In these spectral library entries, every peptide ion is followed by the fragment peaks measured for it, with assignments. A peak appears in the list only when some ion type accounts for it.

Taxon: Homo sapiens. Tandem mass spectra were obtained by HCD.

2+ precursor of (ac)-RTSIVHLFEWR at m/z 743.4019
```
1. 887.452: 100 y6+
2. 750.393: 56 y5+
3. 986.520: 50 y7+
4. 444.229: 48 y6++
5. 361.199: 43 y2+
6. 637.308: 38 y4+
7. 110.071: 28 immonium H
8. 1099.596: 23 y8+
9. 120.081: 23 immonium F
10. 656.346: 19 b10++
11. 175.119: 14 y1+
12. 493.764: 12 y7++
13. 490.240: 12 y3+
14. 1186.647: 10 y9+
15. 251.151: 8 internal HL
16. 1125.603: 8 b9+
17. 237.136: 7 internal VH
18. 159.091: 6 immonium W
19. 223.154: 6 internal HL-CO
```
Probability: 0.99

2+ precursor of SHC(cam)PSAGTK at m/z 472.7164
```
1. 225.097: 100 b2+
2. 720.332: 50 y7+
3. 560.302: 43 y6+
4. 385.127: 28 b3+
5. 429.198: 22 y8++
6. 197.102: 17 a2+
7. 147.112: 11 y1+
8. 110.071: 10 immonium H
9. 129.101: 10 y1-H2O+
10. 703.309: 10 y7-NH3+
11. 702.322: 10 y7-H2O+
12. 463.249: 8 y5+
13. 130.086: 8 y1-NH3+
14. 305.181: 7 y3+
15. 376.217: 7 y4+
16. 207.086: 6 b2-H2O+
17. 276.108: 6 b5-H2O++
18. 542.291: 6 y6-H2O+
19. 248.159: 5 y2+
20. 463.708: 5 prec-H2O++
21. 298.095: 5 internal HC(cam)
22. 230.149: 2 y2-H2O+
23. 367.115: 1 b3-H2O+
24. 445.238: 1 y5-H2O+
25. 697.271: 1 b7+
26. 414.195: 1 internal PSAGT
27. 569.207: 1 b5+
28. 133.042: 1 immonium C(cam)
```
Probability: 0.99

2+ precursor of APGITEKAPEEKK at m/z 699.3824
```
1. 663.864: 100 y12++
2. 1059.562: 82 y9+
3. 311.207: 46 a4+
4. 690.378: 43 prec-H2O++
5. 630.344: 33 y5+
6. 1229.666: 32 y11+
7. 226.118: 30 b3+
8. 129.102: 29 y1-H2O+
9. 275.206: 26 y2+
10. 339.201: 26 b4+
11. 701.377: 25 y6+
12. 768.423: 24 b8+
13. 141.102: 23 a2+
14. 1123.558: 22 b11+
15. 626.331: 21 b12++
16. 958.517: 21 y8+
17. 829.473: 20 y7+
18. 615.336: 19 y11++
19. 169.097: 18 b2+
20. 697.384: 17 b7+
21. 147.112: 15 y1+
22. 994.516: 14 b10+
23. 404.249: 10 y3+
24. 268.165: 8 internal PGI
25. 654.856: 8 y12-H2O++
26. 440.248: 8 b5+
27. 569.292: 7 b6+
28. 586.829: 7 y10++
29. 484.238: 6 internal PEEK
30. 1172.657: 6 y10+
31. 155.081: 6 internal PG
32. 1251.657: 6 b12+
33. 750.408: 5 b8-H2O+
34. 130.086: 5 y1-NH3+
35. 530.281: 5 y9++
36. 551.279: 4 b6-H2O+
37. 386.238: 4 y3-H2O+
38. 422.237: 4 b5-H2O+
39. 1041.550: 3 y9-H2O+
40. 257.196: 3 y2-H2O+
41. 369.211: 3 internal PGIT
42. 208.105: 3 b3-H2O+
```
Probability: 0.99

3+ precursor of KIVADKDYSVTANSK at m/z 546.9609
```
1. 129.102: 100 y1-H2O+
2. 520.271: 29 y5+
3. 706.371: 24 y7+
4. 273.119: 23 internal ANS
5. 310.176: 23 y6++
6. 147.113: 19 y1+
7. 136.075: 18 immonium Y
8. 699.347: 17 y13++
9. 869.433: 16 y8+
10. 984.462: 15 y9+
11. 234.144: 14 y2+
12. 130.086: 12 y1-NH3+
13. 348.187: 11 y3+
14. 419.223: 11 y4+
15. 619.339: 11 y6+
16. 502.261: 11 y5-H2O+
17. 649.814: 8 y12++
18. 556.781: 8 y10++
19. 331.160: 7 y3-NH3+
20. 614.292: 5 y11++
21. 225.159: 5 b2-NH3+
22. 216.133: 5 y2-H2O+
23. 755.889: 5 y14++
24. 430.192: 5 internal ADKD
25. 242.186: 5 b2+
26. 286.139: 4 internal VAD
```
Probability: 0.99